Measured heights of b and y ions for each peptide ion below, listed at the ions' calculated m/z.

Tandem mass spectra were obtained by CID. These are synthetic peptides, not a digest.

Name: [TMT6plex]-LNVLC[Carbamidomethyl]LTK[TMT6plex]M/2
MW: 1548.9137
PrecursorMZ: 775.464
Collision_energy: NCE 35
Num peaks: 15
343.25 21 b1
457.30 44 b2
507.32 22 y2
556.37 47 b3
608.36 30 y3
669.45 41 b4
700.94 100 b8 2+
721.45 27 y4
829.48 25 b5
881.48 59 y5
942.56 18 b6
994.56 68 y6
1043.61 17 b7
1093.63 18 y7
1207.67 46 y8

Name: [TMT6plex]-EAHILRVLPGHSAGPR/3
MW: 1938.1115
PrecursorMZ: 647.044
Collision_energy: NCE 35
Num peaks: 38
272.17 5 y2
284.16 8 b3 2+
312.66 7 y6 2+
329.19 2 y3
340.70 14 b4 2+
341.17 3 y7 2+
359.21 14 b1
389.70 10 y8 2+
397.24 8 b5 2+
400.23 7 y4
430.25 12 b2
446.24 3 y9 2+
475.29 46 b6 2+
487.26 10 y5
524.83 17 b7 2+
567.31 47 b3
573.83 7 y11 2+
581.37 27 b8 2+
624.32 10 y6
630.37 15 y12 2+
658.41 22 b10 2+
680.39 17 b4
681.34 14 y7
686.91 12 y13 2+
726.94 24 b11 2+
755.44 24 y14 2+
770.45 22 b12 2+
778.40 100 y8
790.96 63 y15 2+
793.48 14 b5
805.97 12 b13 2+
834.48 24 b14 2+
883.01 24 b15 2+
891.48 95 y9
990.55 29 y10
1048.65 3 b7
1161.73 7 b8
1315.80 2 b10

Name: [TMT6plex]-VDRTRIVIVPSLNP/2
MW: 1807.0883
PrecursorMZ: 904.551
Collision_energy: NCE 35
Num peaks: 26
430.23 1 y4
444.27 10 b2
527.28 10 y5
535.34 2 b7 2+
591.88 4 b8 2+
600.37 1 b3
604.87 6 y11 2+
626.35 3 y6
641.41 11 b9 2+
682.92 16 y12 2+
689.94 1 b10 2+
701.41 4 b4
733.46 5 b11 2+
739.43 2 y7
740.44 3 y13 2+
790.00 11 b12 2+
838.50 37 y8
847.02 100 b13 2+
857.52 5 b5
1069.67 1 b7
1107.69 1 y10
1182.75 3 b8
1208.74 2 y11
1281.82 3 b9
1364.84 5 y12
1578.99 1 b12

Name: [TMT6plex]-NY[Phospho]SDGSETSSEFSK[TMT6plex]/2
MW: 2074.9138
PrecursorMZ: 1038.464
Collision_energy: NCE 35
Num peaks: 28
344.21 4 b1
376.28 8 y1
463.31 11 y2
507.77 2 y7 2+
587.24 6 b2
610.38 15 y3
674.27 4 b3
739.42 5 y4
745.35 1 y12 2+
789.30 100 b4
826.45 14 y5
846.32 6 b5
866.86 1 y13 2+
913.48 16 y6
933.36 2 b6
1014.53 28 y7
1062.40 8 b7
1143.57 6 y8
1163.45 2 b8
1230.61 5 y9
1250.48 1 b9
1287.63 92 y10
1402.65 4 y11
1466.55 7 b11
1489.69 5 y12
1613.62 5 b12
1700.65 3 b13
1732.72 1 y13

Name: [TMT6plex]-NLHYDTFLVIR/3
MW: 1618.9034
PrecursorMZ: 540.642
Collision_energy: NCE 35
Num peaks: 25
175.12 4 y1
250.68 2 y4 2+
288.20 8 y2
297.68 63 b3 2+
344.21 12 b1
374.74 4 y6 2+
379.21 18 b4 2+
387.27 22 y3
432.25 8 y7 2+
436.73 100 b5 2+
457.30 59 b2
487.25 25 b6 2+
500.36 37 y4
513.78 16 y8 2+
560.78 18 b7 2+
582.31 12 y9 2+
594.36 61 b3
617.33 22 b8 2+
638.86 4 y10 2+
647.42 37 y5
666.86 8 b9 2+
723.40 6 b10 2+
748.47 49 y6
863.50 47 y7
1026.56 27 y8

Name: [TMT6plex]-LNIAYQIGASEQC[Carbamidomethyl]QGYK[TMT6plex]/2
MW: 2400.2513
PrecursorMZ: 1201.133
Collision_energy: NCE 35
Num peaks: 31
343.25 3 b1
376.28 9 y1
457.30 19 b2
539.34 5 y2
570.38 23 b3
596.36 14 y3
641.42 31 b4
724.42 5 y4
804.48 29 b5
884.45 15 y5
916.45 3 y14 2+
932.54 66 b6
1012.51 17 y6
1030.01 4 y16 2+
1045.62 61 b7
1102.65 22 b8
1141.55 16 y7
1173.68 27 b9
1228.58 31 y8
1260.71 11 b10
1299.62 25 y9
1356.64 100 y10
1389.76 13 b11
1469.73 38 y11
1517.82 7 b12
1597.78 29 y12
1677.85 3 b13
1760.85 26 y13
1805.91 6 b14
1831.88 23 y14
1944.97 4 y15

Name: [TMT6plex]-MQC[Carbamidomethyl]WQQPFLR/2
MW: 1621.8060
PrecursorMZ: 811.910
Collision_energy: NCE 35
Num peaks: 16
288.20 2 y2
361.21 21 b1
435.27 3 y3
489.27 21 b2
532.32 45 y4
649.30 28 b3
660.38 16 y5
788.44 19 y6
835.38 17 b4
963.44 47 b5
974.52 26 y7
1091.50 100 b6
1134.55 33 y8
1262.61 38 y9
1335.62 12 b8
1448.70 20 b9

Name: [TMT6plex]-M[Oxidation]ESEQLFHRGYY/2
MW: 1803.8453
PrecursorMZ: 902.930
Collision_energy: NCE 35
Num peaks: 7
695.33 50 y5
702.35 50 b9 2+
722.32 100 b4
812.39 100 b11 2+
842.39 50 y6
1083.54 50 y8
1299.61 50 y10

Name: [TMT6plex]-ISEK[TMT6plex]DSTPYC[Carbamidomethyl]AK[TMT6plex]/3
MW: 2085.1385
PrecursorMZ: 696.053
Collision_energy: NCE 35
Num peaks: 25
343.25 5 b1
376.28 7 y1
430.29 2 b2
434.23 5 y5 2+
447.31 10 y2
458.80 3 b4 2+
516.31 100 b5 2+
559.33 16 b3
607.34 13 y3
610.35 46 b7 2+
658.88 2 b8 2+
740.41 12 b9 2+
764.42 13 y9 2+
770.41 7 y4
820.42 9 b10 2+
828.94 5 y10 2+
855.94 5 b11 2+
867.46 48 y5
872.45 30 y11 2+
968.51 5 y6
1031.61 3 b5
1055.54 28 y7
1118.65 1 b6
1170.57 2 y8
1219.69 6 b7

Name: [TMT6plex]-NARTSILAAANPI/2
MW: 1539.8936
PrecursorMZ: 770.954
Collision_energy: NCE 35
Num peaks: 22
229.15 4 y2
343.20 2 y3
344.21 2 b1
415.25 1 b2
485.27 1 y5
493.30 3 b7 2+
528.82 7 b8 2+
556.31 6 y6
564.34 13 b9 2+
571.35 1 b3
599.86 24 b10 2+
656.88 100 b11 2+
669.39 1 y7
672.40 2 b4
705.41 20 b12 2+
872.52 3 b6
985.60 7 b7
1056.64 5 b8
1127.67 5 b9
1197.69 1 y12
1198.71 9 b10
1312.75 19 b11

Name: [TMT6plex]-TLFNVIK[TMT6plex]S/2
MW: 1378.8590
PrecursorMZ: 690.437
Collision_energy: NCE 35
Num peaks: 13
331.22 17 b1
444.30 23 b2
463.31 27 y2
576.39 33 y3
591.37 22 b3
637.92 100 b7 2+
675.46 15 y4
705.41 24 b4
789.50 29 y5
804.48 35 b5
917.57 25 b6
936.57 38 y6
1049.66 25 y7

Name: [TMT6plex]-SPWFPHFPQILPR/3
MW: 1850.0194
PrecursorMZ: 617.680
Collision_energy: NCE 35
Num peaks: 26
272.17 3 y2
317.20 2 b1
362.23 6 y6 2+
385.26 3 y3
435.76 5 y7 2+
491.26 82 b6 2+
498.34 5 y4
504.29 5 y8 2+
552.82 26 y9 2+
564.80 27 b7 2+
600.33 16 b3
626.40 4 y5
677.35 3 b9 2+
719.39 6 y11 2+
723.45 100 y6
733.89 3 b10 2+
747.40 57 b4
767.92 3 y12 2+
790.43 8 b11 2+
838.96 1 b12 2+
844.46 2 b5
870.52 27 y7
981.51 5 b6
1007.58 6 y8
1104.63 4 y9
1128.58 3 b7

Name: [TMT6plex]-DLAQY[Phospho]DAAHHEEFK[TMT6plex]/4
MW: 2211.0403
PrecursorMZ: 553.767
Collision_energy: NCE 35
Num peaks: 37
262.18 8 y2 2+
326.70 4 y3 2+
345.20 10 b1
352.52 1 y6 3+
376.28 62 y1
391.22 3 y4 2+
399.88 15 y8 3+
438.22 7 y9 3+
458.28 34 b2
459.75 29 y5 2+
477.88 8 b10 3+
519.23 22 y10 3+
520.89 29 b11 3+
523.34 47 y2
528.28 37 y6 2+
529.32 100 b3
561.92 4 y11 3+
563.80 39 y7 2+
585.60 27 y12 3+
599.31 26 y8 2+
612.93 16 b13 3+
623.29 5 y13 3+
647.79 14 b9 2+
652.39 24 y3
656.83 38 y9 2+
657.38 77 b4
716.32 23 b10 2+
778.34 87 y10 2+
780.84 4 b11 2+
781.43 17 y4
842.37 2 y11 2+
845.36 6 b12 2+
900.41 2 b5
918.49 7 y5
934.43 1 y13 2+
1015.43 4 b6
1157.51 2 b8

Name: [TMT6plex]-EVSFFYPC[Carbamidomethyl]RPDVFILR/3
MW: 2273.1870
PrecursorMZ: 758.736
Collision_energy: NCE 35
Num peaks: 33
288.20 3 y2
359.21 18 b1
381.73 2 y6 2+
401.29 3 y3
430.26 5 y7 2+
458.28 11 b2
508.31 5 y8 2+
545.31 14 b3
548.36 8 y4
588.32 3 y9 2+
636.85 42 y10 2+
647.42 100 y5
692.38 38 b4
708.35 24 b9 2+
718.38 12 y11 2+
762.45 3 y6
791.91 6 y12 2+
814.39 94 b11 2+
839.45 39 b5
859.50 42 y7
863.93 27 b12 2+
865.45 12 y13 2+
908.96 26 y14 2+
937.46 73 b13 2+
958.50 47 y15 2+
994.00 39 b14 2+
1002.51 36 b6
1015.60 9 y8
1050.54 61 b15 2+
1099.57 2 b7
1175.64 3 y9
1259.60 2 b8
1272.69 3 y10